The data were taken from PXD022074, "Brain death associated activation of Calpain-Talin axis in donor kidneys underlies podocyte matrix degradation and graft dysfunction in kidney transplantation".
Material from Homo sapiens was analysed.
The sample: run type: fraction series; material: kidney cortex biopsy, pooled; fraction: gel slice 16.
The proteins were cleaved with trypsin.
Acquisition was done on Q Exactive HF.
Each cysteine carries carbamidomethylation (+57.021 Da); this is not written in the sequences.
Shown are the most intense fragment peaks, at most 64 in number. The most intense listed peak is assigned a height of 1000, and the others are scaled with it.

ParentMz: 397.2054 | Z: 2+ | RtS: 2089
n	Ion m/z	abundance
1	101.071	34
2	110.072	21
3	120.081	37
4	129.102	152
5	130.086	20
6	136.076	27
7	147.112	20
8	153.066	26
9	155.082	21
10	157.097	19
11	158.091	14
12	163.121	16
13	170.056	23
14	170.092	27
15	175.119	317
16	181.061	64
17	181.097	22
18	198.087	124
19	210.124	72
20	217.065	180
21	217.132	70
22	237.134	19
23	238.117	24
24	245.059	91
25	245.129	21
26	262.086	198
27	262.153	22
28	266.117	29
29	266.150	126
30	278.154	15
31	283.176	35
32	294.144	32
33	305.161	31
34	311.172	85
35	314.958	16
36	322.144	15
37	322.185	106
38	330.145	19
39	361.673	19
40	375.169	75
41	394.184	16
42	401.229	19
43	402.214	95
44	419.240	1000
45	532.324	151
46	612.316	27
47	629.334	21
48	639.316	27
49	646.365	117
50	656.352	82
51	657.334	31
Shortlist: {"M[Oxidation]GAVPFR": "40%", "M[Oxidation]GAVFPR": "30%", "something else": "30%"}
Labelled peaks (top candidate): 419.240: y3 | 175.119: y1 | 646.365: y6 | 322.185: y2 | 402.214: y3-17 | 311.172: b4-64 | 375.169: b4 | 217.132: internal-PF-28 | 120.081: immonium F | 305.161: y2-17 | 245.129: internal-PF | 629.334: y6-17 | 401.229: y3-18 | 158.091: y1-17